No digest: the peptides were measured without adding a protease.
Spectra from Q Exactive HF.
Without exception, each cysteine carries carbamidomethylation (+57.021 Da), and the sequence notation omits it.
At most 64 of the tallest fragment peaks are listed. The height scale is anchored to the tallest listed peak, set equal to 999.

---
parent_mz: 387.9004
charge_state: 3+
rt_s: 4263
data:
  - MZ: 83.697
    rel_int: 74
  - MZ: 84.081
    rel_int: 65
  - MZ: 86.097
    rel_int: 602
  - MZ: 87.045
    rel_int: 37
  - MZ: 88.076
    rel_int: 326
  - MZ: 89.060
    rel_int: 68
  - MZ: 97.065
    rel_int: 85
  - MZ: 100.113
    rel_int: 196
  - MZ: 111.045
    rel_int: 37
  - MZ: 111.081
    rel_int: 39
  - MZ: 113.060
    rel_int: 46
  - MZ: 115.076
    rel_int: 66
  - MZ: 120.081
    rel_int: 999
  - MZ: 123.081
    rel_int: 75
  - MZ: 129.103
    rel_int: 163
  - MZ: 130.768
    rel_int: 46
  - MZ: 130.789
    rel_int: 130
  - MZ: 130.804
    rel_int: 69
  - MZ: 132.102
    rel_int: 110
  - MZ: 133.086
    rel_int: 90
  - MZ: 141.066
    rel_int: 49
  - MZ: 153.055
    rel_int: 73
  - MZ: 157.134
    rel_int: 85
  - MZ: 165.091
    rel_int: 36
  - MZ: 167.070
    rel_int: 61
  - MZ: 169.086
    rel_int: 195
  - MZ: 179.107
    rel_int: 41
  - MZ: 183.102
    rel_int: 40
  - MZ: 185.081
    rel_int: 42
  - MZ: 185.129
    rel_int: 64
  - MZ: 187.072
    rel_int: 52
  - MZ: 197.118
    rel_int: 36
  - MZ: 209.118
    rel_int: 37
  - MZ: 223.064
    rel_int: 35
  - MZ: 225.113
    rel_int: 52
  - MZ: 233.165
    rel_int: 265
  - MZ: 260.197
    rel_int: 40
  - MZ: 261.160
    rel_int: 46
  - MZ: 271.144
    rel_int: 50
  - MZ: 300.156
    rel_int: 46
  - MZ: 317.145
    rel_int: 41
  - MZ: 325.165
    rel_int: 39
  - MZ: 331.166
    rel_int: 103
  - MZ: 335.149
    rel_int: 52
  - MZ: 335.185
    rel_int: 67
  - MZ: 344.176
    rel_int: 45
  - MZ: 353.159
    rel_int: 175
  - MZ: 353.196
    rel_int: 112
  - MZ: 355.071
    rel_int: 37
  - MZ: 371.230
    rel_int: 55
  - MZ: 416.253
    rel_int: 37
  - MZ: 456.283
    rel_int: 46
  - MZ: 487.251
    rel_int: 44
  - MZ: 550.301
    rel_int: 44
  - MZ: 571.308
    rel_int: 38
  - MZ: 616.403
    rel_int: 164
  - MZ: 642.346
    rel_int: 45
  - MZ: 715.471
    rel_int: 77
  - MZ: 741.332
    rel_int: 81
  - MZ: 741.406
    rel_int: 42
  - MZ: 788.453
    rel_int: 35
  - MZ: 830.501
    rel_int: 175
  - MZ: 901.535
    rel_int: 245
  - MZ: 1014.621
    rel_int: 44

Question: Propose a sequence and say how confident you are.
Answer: FLADVDKLKL, very high, 99%

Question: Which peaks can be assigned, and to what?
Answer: y1 at 132.102, y2 at 260.197, y5 at 616.403, y6 at 715.471, y7 at 830.501, y8 at 901.535, y9 at 1014.621, b2 at 261.160, a2 at 233.165, internal LA-CO at 157.134, internal LA at 185.129, internal AD at 187.072, internal LAD at 300.156, internal VDKL at 456.283, Imm-K-NH3 at 84.081, Imm-L/I at 86.097, Imm-F at 120.081